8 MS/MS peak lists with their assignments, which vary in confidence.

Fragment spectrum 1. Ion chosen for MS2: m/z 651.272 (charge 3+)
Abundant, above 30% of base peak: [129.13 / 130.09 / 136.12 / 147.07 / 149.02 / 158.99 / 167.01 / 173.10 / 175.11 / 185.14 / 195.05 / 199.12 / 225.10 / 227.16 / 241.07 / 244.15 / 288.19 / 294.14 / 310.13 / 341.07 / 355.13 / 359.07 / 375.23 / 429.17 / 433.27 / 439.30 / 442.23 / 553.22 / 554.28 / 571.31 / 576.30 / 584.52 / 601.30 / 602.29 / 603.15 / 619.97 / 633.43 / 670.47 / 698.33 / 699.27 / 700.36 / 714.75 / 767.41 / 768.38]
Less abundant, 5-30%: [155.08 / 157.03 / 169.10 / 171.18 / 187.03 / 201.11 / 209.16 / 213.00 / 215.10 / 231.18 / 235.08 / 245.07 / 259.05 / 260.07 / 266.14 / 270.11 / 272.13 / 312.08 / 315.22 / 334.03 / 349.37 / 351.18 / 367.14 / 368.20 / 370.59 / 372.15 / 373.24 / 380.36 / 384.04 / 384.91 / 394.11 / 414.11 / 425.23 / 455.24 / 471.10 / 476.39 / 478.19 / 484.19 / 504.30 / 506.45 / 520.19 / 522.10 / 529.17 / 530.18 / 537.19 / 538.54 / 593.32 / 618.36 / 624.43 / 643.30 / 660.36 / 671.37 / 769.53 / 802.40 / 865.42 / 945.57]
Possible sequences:
  EEEPTGWEEPS(+79.97)PESIR [98%]
Calculated monoisotopic mass: 1950.7884 Da
Cleavages seen: 8 of 15
Protein's organism: Mus musculus
Marked peaks:
175.11: y1 +R
288.19: y2 +I
375.23: y3 +S
504.30: y4 +E
601.30: y5 +P
865.42: y7 +PS(+79.97)
259.05: b2 +EE
643.30: b6
767.41: y7-H3PO4
231.18: a2
158.99: W immonium

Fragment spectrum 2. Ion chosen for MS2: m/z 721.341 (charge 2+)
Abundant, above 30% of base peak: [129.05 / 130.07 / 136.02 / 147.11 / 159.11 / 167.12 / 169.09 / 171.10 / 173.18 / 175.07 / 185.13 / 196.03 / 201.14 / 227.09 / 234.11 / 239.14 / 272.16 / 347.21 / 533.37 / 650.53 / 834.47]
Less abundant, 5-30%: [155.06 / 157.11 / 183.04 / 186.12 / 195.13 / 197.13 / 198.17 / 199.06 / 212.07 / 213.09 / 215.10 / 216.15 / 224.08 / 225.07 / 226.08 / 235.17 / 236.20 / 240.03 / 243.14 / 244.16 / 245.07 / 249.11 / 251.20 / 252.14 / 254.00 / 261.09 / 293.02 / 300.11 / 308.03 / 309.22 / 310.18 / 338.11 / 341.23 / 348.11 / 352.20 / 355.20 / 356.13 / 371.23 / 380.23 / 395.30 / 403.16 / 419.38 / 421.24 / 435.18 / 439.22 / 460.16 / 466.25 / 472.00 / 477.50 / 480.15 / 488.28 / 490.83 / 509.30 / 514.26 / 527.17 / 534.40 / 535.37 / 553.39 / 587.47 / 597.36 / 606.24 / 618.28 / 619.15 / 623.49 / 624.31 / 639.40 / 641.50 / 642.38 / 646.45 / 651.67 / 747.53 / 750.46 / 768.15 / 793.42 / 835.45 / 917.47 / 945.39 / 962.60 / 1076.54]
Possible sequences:
  TS(+79.97)PNQSTLWISK [90%]
  T(+79.97)SPNQSTLWISK [10%]
The fragments leave the site open.
Calculated monoisotopic mass: 1440.6650 Da
Cleavages seen: 10 of 11
Protein's organism: Mus musculus
Marked peaks for the first candidate:
147.11: y1 +K
234.11: y2 +S
347.21: y3 +I
533.37: y4 +W
646.45: y5 +L
747.53: y6 +T
834.47: y7 +S
962.60: y8 +Q
1076.54: y9 +N
587.47: y10^2 +P
480.15: b4
129.05: y1-H2O
171.10: b2-H3PO4
338.11: a3
159.11: W immonium
534.40: y4 13C
835.45: y7 13C

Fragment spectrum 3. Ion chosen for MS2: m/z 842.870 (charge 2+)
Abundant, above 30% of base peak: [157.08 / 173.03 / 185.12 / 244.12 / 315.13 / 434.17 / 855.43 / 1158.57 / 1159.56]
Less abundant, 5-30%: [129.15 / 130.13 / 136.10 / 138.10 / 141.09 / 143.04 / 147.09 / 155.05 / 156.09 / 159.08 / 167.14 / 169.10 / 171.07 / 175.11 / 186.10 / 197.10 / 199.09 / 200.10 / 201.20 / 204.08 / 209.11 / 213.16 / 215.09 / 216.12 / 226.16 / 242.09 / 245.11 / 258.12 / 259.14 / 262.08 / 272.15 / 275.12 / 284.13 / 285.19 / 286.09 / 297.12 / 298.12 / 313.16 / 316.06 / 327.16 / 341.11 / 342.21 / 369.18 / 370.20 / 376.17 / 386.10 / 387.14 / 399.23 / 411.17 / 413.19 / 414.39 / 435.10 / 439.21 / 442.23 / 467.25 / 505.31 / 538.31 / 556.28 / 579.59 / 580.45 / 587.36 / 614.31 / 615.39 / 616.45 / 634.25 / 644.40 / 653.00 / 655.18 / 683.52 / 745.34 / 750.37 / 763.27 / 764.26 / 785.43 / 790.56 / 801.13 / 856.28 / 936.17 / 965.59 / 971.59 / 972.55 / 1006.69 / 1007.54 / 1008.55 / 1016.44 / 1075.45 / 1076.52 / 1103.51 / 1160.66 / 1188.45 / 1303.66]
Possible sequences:
  IAVDLS(+79.97)DQEEETAGK [99%]
Calculated monoisotopic mass: 1683.7240 Da
Cleavages seen: 11 of 14
Protein's organism: Mus musculus
Marked peaks:
147.09: y1 +K
204.08: y2 +G
275.12: y3 +A
376.17: y4 +T
505.31: y5 +E
634.25: y6 +E
763.27: y7 +E
587.36: y10^2 +S(+79.97)DQ
185.12: b2 +IA
284.13: b3 +V
399.23: b4 +D
129.15: y1-H2O
258.12: y3-NH3
1075.45: y10-H3PO4
1188.45: y11-H3PO4
1303.66: y12-H3PO4
167.14: b2-H2O
157.08: a2
764.26: y7 13C
1076.52: y10-H3PO4 13C

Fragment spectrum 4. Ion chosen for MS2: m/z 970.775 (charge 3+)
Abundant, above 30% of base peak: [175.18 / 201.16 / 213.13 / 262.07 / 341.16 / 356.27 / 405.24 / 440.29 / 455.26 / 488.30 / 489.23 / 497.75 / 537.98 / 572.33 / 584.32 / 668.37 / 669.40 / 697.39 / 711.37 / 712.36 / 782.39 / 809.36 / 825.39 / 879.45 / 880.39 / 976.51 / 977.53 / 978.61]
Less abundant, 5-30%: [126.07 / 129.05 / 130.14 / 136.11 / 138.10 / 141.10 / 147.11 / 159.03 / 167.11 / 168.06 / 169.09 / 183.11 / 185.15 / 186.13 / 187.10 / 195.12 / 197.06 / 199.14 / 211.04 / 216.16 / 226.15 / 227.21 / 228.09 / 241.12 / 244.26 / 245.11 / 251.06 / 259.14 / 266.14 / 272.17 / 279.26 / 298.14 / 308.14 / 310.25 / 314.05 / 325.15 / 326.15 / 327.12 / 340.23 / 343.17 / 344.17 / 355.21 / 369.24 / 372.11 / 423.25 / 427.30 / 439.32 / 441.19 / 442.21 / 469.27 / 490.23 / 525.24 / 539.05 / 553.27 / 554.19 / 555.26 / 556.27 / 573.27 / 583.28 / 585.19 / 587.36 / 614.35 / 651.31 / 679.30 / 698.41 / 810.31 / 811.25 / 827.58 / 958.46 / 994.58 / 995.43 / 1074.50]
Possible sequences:
  DPLEEIQPLNDLDESQPPAPGS(+79.97)PESR [99%]
Calculated monoisotopic mass: 2909.2968 Da
Cleavages seen: 12 of 25
Protein's organism: Mus musculus
Marked peaks:
175.18: y1 +R
262.07: y2 +S
488.30: y4 +PE
809.36: y7 +PGS(+79.97)
405.24: y7^2
880.39: y8 +A
1074.50: y10 +PP
537.98: y10^2
213.13: b2 +DP
326.15: b3 +L
455.26: b4 +E
584.32: b5 +E
697.39: b6 +I
825.39: b7 +Q
614.35: y6-H3PO4
711.37: y7-H3PO4
782.39: y8-H3PO4
879.45: y9-H3PO4
976.51: y10-H3PO4
195.12: b2-H2O
185.15: a2
427.30: a4
585.19: b5 13C
698.41: b6 13C
810.31: y7 13C

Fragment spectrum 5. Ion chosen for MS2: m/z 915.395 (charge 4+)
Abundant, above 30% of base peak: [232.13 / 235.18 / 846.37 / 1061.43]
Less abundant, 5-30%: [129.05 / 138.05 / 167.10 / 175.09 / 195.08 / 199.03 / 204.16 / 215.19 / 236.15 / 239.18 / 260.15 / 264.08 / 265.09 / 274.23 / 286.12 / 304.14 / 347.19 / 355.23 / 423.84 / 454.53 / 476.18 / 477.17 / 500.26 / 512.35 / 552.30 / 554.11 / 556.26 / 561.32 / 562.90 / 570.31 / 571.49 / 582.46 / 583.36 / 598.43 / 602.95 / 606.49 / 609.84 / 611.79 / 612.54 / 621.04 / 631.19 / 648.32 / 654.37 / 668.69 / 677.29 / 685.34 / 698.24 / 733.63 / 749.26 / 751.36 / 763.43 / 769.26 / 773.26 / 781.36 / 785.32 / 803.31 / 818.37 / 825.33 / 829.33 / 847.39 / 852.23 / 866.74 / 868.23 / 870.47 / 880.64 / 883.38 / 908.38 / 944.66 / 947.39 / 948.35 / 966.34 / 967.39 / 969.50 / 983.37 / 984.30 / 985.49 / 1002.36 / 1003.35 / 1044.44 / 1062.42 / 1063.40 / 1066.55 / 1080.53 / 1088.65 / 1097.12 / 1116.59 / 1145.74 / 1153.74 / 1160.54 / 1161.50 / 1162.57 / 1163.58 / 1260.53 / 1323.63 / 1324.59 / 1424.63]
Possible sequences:
  HPS(+79.97)PGEESTHTLIASEEQSHTYVNTPTGDEDGR [98%]
Calculated monoisotopic mass: 3657.5493 Da
Cleavages seen: 21 of 32
Protein's organism: Mus musculus
Marked peaks:
175.09: y1 +R
232.13: y2 +G
347.19: y3 +D
476.18: y4 +E
648.32: y6 +GD
749.26: y7 +T
846.37: y8 +P
423.84: y8^2
947.39: y9 +T
1061.43: y10 +N
1160.54: y11 +V
1323.63: y12 +Y
1424.63: y13 +T
781.36: y14^2 +H
1097.12: y20^2
1153.74: y21^2 +I
1260.53: y23^2 +TL
235.18: b2 +HP
556.26: b5 +S(+79.97)PG
685.34: b6 +E
1002.36: b9 +EST
570.31: b10^2 +H
621.04: b11^2 +T
677.29: b12^2 +L
866.74: b23^3
829.33: y8-NH3
1044.44: y10-NH3
944.66: y17-H2O^2
304.14: b3-H3PO4
803.31: b8-H3PO4
477.17: y4 13C
847.39: y8 13C
1062.42: y10 13C
1161.50: y11 13C
1324.59: y12 13C

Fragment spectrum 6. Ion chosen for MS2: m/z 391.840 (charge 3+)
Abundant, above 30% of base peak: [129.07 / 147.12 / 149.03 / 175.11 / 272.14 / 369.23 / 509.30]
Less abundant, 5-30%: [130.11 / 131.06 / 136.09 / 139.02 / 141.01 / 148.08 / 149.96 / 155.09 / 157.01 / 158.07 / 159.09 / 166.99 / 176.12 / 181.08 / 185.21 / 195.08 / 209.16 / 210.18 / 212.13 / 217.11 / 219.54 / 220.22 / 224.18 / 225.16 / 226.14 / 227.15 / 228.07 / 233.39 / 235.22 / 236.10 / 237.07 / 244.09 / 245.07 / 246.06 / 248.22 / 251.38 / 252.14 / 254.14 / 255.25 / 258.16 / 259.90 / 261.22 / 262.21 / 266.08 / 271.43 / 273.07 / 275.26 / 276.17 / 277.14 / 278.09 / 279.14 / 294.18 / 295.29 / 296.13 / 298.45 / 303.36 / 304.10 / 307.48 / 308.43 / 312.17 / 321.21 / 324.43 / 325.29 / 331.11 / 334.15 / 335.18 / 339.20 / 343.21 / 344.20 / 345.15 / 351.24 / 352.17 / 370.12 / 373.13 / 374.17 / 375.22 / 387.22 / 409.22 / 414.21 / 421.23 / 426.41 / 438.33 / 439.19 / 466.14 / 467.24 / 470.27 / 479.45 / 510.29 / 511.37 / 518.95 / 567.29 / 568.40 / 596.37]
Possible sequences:
  TSNHS(+79.97)PPTPR [75%]
  TS(+79.97)NHSPPTPR [10%]
  T(+79.97)SNHSPPTPR [10%]
The fragments leave the site open.
Protein's organism: Mus musculus
Marked peaks for the first candidate:
175.11: y1 +R
272.14: y2 +P
373.13: y3 +T
470.27: y4 +P
567.29: y5 +P
254.14: y2-H2O
509.30: b5-H3PO4
255.25: b5-H3PO4^2 or y2-NH3
304.10: b5^2 or b6-H3PO4^2
510.29: b5-H3PO4 13C

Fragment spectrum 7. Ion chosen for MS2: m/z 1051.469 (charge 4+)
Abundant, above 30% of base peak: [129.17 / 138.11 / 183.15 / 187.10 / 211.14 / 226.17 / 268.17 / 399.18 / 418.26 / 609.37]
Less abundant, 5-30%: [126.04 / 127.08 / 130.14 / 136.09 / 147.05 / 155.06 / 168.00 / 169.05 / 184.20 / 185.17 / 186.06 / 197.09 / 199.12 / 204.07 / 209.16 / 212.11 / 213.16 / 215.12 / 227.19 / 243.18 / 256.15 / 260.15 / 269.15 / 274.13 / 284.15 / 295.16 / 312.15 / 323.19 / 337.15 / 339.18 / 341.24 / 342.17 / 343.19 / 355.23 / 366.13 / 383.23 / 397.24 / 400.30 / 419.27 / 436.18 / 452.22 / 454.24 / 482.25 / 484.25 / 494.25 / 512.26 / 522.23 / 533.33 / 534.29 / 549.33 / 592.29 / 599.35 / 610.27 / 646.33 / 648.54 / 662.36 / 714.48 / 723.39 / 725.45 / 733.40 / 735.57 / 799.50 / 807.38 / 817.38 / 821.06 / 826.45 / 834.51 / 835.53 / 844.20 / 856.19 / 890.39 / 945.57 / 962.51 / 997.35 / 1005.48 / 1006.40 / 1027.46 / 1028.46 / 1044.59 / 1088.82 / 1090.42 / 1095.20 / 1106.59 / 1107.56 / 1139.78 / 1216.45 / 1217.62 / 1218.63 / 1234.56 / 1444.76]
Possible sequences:
  DVPLGPEDPKEEDGSFDYS(+79.97)DEDNKPLQGSQTSLDGTIK [50%]
  DVPLGPEDPKEEDGS(+79.97)FDYSDEDNKPLQGSQTSLDGTIK [30%]
  DVPLGPEDPKEEDGSFDY(+79.97)SDEDNKPLQGSQTSLDGTIK [5%]
The fragments leave the site open.
Protein's organism: Mus musculus
Marked peaks for the first candidate:
147.05: y1 +K
260.15: y2 +I
418.26: y4 +GT
533.33: y5 +D
646.33: y6 +L
733.40: y7 +S
834.51: y8 +T
962.51: y9 +Q
1106.59: y11 +GS
1234.56: y12 +Q
1444.76: y14 +PL
215.12: b2 +DV
312.15: b3 +P
482.25: b5 +LG
129.17: y1-H2O
243.18: y2-NH3
1217.62: y12-NH3
197.09: b2-H2O
187.10: a2
284.15: a3
397.24: a4
454.24: a5
136.09: Y immonium
419.27: y4 13C
534.29: y5 13C
835.53: y8 13C
1107.56: y11 13C
1218.63: y12-NH3 13C

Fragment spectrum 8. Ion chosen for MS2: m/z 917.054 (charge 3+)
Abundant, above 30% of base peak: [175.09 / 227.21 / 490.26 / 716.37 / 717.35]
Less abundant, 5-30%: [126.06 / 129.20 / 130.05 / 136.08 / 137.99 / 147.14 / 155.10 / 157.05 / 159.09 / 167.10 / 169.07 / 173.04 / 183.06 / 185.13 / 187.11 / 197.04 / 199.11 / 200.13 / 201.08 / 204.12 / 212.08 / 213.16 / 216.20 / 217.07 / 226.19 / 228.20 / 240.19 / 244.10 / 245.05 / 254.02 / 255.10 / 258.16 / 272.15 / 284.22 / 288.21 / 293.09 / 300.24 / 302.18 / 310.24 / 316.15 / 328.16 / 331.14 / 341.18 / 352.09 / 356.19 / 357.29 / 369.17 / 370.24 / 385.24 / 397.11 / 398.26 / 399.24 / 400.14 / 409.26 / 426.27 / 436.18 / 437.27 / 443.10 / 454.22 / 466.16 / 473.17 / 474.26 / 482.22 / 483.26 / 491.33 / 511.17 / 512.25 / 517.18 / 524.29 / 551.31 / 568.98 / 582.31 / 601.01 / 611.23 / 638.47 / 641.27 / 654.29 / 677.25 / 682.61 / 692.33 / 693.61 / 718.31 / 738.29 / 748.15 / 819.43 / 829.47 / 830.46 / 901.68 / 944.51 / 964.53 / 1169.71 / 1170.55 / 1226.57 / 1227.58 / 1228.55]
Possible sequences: no confident match

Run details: Sample species: Mus musculus. Tandem mass spectra were obtained on Orbitrap Fusion Lumos. MS2 resolution: low (0.5 m/z tolerance).